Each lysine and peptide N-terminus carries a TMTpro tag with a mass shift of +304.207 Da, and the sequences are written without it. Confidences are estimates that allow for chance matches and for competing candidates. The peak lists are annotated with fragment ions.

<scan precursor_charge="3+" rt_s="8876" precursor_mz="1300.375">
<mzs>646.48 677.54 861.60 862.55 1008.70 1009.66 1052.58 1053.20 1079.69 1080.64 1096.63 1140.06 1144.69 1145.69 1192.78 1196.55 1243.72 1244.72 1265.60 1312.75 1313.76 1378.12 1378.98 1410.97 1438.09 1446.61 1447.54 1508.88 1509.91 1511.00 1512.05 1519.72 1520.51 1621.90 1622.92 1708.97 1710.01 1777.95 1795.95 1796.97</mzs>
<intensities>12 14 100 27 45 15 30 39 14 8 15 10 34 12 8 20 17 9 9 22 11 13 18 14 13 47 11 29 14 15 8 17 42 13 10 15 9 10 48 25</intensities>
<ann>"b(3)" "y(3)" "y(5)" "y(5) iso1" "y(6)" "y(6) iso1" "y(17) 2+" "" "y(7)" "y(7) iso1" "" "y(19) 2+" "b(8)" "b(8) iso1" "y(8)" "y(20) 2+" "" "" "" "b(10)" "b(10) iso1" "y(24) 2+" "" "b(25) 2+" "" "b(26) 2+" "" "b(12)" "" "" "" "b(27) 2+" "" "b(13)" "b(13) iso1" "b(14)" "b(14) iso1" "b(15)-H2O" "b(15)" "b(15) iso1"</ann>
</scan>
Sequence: ILDPNTGEPAPVLSSPPPADVSTFLAFPSPEK
Confidence: good, 90%
Modified residues: only the fixed ones
Calculated mass: 3898.0901 Da
Share of listed intensity explained: 75%
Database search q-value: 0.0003
From protein: Ran GTPase-activating protein 1 (RANGAP1, P46060)
Position in protein: 414-445
Precursor neutral mass: 3898.103 Da
Order taken from the database: I1-D3, P4-E8, P9-A10, P11-V12, P16-F24, P28-S29, P30-K32

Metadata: Sample organism: Homo sapiens. HEK293T cells were subjected to Torin1 treatment or withdrawal of single amino acids, and newly synthesized proteins were labelled with azidohomoalanine, enriched on streptavidin and quantified by TMTpro 16plex. Sample conditions: strain: HEK293T; material: cultured cells; extract: AHA-labelled newly synthesized proteins, streptavidin enrichment. The protease used was trypsin. Mass spectrometer Orbitrap Fusion Lumos, fragmentation CID. Low-resolution MS/MS; allow 0.5 m/z on fragment masses.